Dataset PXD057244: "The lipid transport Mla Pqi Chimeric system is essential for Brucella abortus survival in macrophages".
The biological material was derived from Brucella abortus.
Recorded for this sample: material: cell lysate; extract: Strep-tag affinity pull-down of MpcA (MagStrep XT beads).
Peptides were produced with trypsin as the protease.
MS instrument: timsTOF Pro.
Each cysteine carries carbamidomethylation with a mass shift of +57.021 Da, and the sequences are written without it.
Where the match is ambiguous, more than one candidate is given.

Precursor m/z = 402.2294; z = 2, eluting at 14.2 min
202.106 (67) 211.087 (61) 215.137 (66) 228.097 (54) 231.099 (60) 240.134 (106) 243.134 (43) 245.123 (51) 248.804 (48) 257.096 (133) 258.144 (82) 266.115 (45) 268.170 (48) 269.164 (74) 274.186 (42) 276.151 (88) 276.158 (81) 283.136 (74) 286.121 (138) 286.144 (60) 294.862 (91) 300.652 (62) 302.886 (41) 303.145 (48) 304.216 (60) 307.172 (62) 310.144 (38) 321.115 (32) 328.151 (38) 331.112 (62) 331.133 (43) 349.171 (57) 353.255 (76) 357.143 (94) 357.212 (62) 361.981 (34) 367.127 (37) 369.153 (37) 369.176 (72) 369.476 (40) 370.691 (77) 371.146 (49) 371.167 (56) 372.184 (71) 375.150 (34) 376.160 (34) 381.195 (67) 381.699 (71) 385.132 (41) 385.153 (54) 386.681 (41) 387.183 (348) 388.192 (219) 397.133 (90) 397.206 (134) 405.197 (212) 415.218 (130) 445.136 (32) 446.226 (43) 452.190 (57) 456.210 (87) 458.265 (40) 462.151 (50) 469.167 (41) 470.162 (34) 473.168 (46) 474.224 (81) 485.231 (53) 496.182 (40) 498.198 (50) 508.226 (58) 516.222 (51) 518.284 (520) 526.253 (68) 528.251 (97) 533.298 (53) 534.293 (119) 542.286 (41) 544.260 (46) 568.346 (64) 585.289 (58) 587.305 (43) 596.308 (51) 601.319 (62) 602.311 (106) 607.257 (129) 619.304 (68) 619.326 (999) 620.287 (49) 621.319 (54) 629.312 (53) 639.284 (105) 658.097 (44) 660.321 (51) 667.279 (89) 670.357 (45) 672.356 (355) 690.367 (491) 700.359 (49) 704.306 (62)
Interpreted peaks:
ion	m/z
y2+	276.158
y3+	405.197
y4+	518.284
y5+	619.326
y6+	690.367
y2-H2O+	258.144
y3-H2O+	387.183
y5-H2O+	601.319
y5-NH3+	602.311
y6-H2O+	672.356
b3-H2O+	268.170
internal-ATLE	415.218
Candidate: IATLEEK (prob. 99%)
Mods: none
Formula: C35H62N8O13
Theoretical neutral mass: 802.4436 Da
Explained intensity: 38%
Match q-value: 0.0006
From protein: Imidazolonepropionase (hutI, Q579E7)
Residues: 14-20
Organism: Brucella abortus